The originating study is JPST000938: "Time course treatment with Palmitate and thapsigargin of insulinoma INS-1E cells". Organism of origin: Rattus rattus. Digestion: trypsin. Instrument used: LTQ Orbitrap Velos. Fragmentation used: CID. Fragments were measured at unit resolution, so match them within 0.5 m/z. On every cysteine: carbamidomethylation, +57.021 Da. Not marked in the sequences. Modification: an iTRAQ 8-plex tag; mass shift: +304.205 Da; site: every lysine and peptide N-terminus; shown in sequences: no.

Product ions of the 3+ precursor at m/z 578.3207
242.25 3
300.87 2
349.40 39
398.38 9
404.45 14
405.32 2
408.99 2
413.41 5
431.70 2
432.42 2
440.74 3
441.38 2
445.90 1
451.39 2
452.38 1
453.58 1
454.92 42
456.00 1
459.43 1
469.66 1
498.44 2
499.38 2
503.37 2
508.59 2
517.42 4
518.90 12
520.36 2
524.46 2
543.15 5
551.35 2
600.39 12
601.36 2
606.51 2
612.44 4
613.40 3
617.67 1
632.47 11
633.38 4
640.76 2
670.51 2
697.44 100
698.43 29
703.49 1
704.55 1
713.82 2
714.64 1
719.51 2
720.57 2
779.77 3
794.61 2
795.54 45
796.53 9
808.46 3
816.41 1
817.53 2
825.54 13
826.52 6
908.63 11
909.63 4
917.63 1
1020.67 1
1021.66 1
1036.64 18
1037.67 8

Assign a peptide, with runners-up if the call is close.
VLDYIQPPAQER
Certainty: confident, 99%
Competing matches: nothing close

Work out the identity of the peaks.
600.39 is y5; 300.87 is y5^2; 697.44 is y6; 349.40 is y6^2; 825.54 is y7; 413.41 is y7^2; 517.42 is b2; 632.47 is b3; 795.54 is b4; 398.38 is b4^2; 908.63 is b5; 454.92 is b5^2; 1036.64 is b6; 518.90 is b6^2; 808.46 is y7-NH3; 404.45 is b1 or y7-H2O^2; 601.36 is y5 isotope; 633.38 is b3 isotope; 698.43 is y6 isotope; 796.53 is b4 isotope; 826.52 is y7 isotope; 909.63 is b5 isotope; 1037.67 is b6 isotope